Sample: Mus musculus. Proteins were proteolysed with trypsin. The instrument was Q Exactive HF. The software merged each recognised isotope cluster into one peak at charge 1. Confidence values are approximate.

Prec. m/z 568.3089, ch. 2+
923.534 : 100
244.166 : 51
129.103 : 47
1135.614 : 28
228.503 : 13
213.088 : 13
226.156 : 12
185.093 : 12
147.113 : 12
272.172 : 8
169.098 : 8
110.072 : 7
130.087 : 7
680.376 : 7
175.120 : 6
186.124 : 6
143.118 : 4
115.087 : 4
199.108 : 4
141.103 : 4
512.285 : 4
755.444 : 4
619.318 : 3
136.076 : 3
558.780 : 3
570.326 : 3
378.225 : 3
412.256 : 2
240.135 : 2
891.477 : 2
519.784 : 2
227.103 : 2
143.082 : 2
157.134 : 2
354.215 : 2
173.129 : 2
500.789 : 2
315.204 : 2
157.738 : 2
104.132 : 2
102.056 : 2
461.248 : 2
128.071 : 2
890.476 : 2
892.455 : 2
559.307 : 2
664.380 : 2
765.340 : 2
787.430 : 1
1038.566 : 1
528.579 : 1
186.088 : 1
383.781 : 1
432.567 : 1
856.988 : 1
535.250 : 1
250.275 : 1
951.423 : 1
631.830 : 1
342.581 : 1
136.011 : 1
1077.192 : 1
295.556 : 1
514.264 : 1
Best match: PDPAK(cam)SAPAPK
Confidence: high
Modifications: carbamidomethylation on K5; Monoisotopic mass: 1134.6033 Da; Backbone bonds with an ion: 8 of 10; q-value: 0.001; Residues the ladder does not order: P3-A4, S6-A7
Annotated peaks: 129.103 -> y(1)-H2O, 130.087 -> y(1)-NH3, 141.103 -> internal PA-CO, 147.113 -> y(1), 169.098 -> internal PA, 185.093 -> a(2), 213.088 -> b(2), 226.156 -> y(2)-H2O, 240.135 -> internal APA, 244.166 -> y(2), 315.204 -> y(3), 354.215 -> internal PAK(cam), 378.225 -> y(7)^2, 412.256 -> y(4), 512.285 -> internal PAK(cam)SA, 519.784 -> y(10)^2, 559.307 -> prec-H2O^2, 570.326 -> y(6), 755.444 -> y(7), 892.455 -> b(9), 923.534 -> y(9), 1038.566 -> y(10), 1135.614 -> prec